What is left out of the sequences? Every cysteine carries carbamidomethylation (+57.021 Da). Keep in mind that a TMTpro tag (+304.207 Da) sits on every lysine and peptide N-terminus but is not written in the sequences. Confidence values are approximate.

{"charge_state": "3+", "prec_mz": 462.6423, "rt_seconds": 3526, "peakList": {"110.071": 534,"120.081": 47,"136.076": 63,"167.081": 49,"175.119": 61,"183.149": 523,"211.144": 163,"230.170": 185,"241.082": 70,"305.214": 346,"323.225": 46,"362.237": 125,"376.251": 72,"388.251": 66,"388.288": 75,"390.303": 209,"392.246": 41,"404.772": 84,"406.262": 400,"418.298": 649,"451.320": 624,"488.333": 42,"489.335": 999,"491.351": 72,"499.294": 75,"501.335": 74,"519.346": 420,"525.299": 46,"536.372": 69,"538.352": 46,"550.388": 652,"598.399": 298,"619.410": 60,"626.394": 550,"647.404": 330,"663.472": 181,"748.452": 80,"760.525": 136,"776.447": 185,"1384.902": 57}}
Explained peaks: b2 at 489.335, y2 at 550.388, b1 at 418.298, y1 at 451.320, b3 at 626.394, Imm-H at 110.071, PI-CO internal at 183.149, intact tag at 305.214, a3 at 598.399, a1 at 390.303, y3 at 663.472, PI internal at 211.144, y4 at 760.525
Top hit: IAHPIVK (99%)
Modified residues: only the fixed ones; Molecular formula: C53[13C]14H114N12[15N]4O14; Calculated monoisotopic mass: 1384.9052 Da; Intensity explained: 67%; Protein: Protein FAM76B (Fam76b, Q80XP8); Protein positions: 33-39; Protein's organism: Mus musculus; Measured neutral mass: 1384.905 Da; Order not shown by the fragments: none

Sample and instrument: Derived from Mus musculus. Recorded for this sample: material: chondrocytes; extract: total protein (unenriched); fraction: 05. Peptides were produced with trypsin as the protease. Measurements were performed with Orbitrap Fusion Lumos as the instrument.